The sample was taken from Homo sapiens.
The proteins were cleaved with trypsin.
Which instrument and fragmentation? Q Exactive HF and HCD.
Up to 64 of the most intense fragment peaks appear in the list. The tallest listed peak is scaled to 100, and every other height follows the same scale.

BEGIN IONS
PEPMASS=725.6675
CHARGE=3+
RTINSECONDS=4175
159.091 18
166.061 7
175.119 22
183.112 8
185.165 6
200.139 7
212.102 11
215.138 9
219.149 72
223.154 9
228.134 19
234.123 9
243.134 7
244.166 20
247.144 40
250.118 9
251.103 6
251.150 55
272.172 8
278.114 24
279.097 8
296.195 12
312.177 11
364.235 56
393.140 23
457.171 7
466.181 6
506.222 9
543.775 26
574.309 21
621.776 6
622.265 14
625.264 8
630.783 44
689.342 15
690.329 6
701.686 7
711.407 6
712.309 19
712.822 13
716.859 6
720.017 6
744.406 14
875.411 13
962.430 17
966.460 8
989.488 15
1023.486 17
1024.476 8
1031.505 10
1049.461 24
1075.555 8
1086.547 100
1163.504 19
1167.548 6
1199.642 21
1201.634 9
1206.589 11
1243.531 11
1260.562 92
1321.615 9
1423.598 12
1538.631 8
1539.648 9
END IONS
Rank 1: FVINYDYPNSSE(cam)DYVHR (likely)
Labelled peaks: y1+ 175.119 | int IN-CO 200.139 | int PN 212.102 | a2+ 219.149 | int IN 228.134 | b2+ 247.144 | int NY-CO 250.118 | int YD-CO 251.103 | int NY 278.114 | int YD 279.097 | y2+ 312.177 | int NYD 393.140 | int INYD 506.222 | y4+ 574.309 | y10-H2O++ 621.776 | y10-NH3++ 622.265 | y10++ 630.783 | y5+ 689.342 | y11++ 712.309 | y6+ 875.411 | y7+ 962.430 | y8+ 1049.461 | y9+ 1163.504 | y10-NH3+ 1243.531 | y10+ 1260.562 | y11+ 1423.598 | y12+ 1538.631 | y12+ 13C 1539.648